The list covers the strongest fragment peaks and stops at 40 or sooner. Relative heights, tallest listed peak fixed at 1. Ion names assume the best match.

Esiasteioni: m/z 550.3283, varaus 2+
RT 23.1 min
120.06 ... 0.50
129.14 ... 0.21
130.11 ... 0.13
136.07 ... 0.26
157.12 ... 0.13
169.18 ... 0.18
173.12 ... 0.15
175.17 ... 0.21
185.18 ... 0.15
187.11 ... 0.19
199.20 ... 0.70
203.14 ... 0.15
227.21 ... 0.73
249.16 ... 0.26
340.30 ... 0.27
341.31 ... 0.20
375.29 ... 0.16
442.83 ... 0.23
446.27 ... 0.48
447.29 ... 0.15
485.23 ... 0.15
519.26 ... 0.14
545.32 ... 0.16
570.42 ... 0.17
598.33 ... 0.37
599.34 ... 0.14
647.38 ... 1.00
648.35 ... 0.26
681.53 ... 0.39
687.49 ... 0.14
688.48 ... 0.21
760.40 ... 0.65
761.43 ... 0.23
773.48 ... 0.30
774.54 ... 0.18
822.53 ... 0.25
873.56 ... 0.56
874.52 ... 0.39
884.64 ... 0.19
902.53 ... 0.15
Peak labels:
* 157.12 = y1-H2O
* 175.17 = y1
* 199.20 = a2
* 227.21 = b2
* 340.30 = b3
* 519.26 = y5
* 647.38 = y7
* 648.35 = y7 13C
* 760.40 = y8
* 761.43 = y8 13C
* 873.56 = y9
* 874.52 = y9 13C
First choice: LIILGAGEGTR [99%]
Modified residues: none | Elemental formula: C48H86N14O15 | Precursor error: +2.1 ppm | Intensity explained: 46% | Backbone bonds with an ion: 5 of 10 | Protein's organism: Nitrosopumilus maritimus

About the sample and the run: Sample species: Nitrosopumilus maritimus SCM1. Experimental condition: strain: SCM1; material: whole cells; medium: trace metal clean medium with 1 mM ammonia. The digest was prepared with trypsin. The instrument was Orbitrap Fusion. Low-resolution MS/MS; allow 0.5 m/z on fragment masses.